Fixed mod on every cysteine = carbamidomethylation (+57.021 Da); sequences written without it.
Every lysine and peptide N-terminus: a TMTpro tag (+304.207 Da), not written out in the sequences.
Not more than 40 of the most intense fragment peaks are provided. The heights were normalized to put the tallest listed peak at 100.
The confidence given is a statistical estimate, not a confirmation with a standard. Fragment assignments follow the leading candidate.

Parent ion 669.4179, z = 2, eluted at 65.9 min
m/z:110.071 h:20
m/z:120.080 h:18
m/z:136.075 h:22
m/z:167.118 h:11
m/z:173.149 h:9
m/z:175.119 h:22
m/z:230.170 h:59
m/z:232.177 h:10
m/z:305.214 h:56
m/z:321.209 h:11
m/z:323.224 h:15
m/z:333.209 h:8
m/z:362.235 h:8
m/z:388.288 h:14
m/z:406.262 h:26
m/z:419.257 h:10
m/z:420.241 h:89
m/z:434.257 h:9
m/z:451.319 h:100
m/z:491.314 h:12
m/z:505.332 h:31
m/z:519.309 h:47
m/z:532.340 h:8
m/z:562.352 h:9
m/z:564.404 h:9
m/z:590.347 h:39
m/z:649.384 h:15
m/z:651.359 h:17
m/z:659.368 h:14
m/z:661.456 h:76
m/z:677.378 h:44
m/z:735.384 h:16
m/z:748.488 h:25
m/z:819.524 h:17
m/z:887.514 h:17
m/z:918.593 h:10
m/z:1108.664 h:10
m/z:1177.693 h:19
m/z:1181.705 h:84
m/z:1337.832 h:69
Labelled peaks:
- 451.319: y1
- 564.404: y2
- 661.456: y3
- 748.488: y4
- 819.524: y5
- 918.593: y6
- 420.241: b1
- 519.309: b2
- 590.347: b3
- 677.378: b4
- 887.514: b6
- 659.368: b4-H2O
- 491.314: a2
- 562.352: a3
- 649.384: a4
- 1337.832: parent
- 305.214: tag ion
First choice: DVASPLK (0.99)
PTMs: only the fixed ones
Elemental formula: C48[13C]14H106N10[15N]4O17
Calculated mass: 1336.8211 Da
Precursor error: +0.1 ppm
Matched intensity: 59%
Bonds covered: 6 of 6
Protein: Nucleoporin NUP188 (Nup188, Q6ZQH8)
Location: 66-72
Taxon: Mus musculus
Observed mass: 1336.821 Da

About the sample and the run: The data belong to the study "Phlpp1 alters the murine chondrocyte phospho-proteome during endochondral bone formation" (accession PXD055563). The sample is from Mus musculus. Protease: trypsin. Instrument = Orbitrap Fusion Lumos.